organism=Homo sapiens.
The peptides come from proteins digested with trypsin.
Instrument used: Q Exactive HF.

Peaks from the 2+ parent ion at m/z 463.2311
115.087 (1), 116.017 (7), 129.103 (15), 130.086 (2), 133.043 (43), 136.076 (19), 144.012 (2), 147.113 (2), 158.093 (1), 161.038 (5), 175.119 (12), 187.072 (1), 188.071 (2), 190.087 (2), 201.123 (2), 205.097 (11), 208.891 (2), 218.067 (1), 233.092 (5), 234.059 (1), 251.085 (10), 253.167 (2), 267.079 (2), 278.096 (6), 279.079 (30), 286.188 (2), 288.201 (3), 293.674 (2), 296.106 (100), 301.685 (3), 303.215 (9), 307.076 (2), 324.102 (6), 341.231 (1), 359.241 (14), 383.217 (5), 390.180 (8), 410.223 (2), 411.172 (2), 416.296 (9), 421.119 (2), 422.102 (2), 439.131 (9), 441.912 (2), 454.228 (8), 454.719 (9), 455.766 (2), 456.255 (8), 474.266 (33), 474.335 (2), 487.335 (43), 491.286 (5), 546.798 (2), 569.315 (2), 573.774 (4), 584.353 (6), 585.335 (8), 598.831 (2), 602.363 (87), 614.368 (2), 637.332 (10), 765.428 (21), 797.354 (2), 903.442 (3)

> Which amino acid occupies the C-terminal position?
That is lysine (K).

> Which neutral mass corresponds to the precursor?
The neutral mass is 924.448 Da, from (m/z − 1.00728) × 2.

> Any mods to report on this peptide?
Yes, namely carbamidomethylation on C1.

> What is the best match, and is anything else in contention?
C[Carbamidomethyl]YDALRK - 0.99

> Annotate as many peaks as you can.
y1-H2O: 129.103
y1-NH3: 130.086
a1: 133.043
Y immonium: 136.076
y1: 147.113
internal DA: 187.072
y2-NH3: 286.188
a2: 296.106
y5++: 301.685
y2: 303.215
b2: 324.102
internal ALR: 341.231
y6++: 383.217
b6++: 390.180
y3: 416.296
b3-H2O: 421.119
b3: 439.131
precursor-H2O++: 454.228
precursor-NH3++: 454.719
internal DALR: 456.255
y4: 487.335
y5-H2O: 584.353
y5-NH3: 585.335
y5: 602.363
y6: 765.428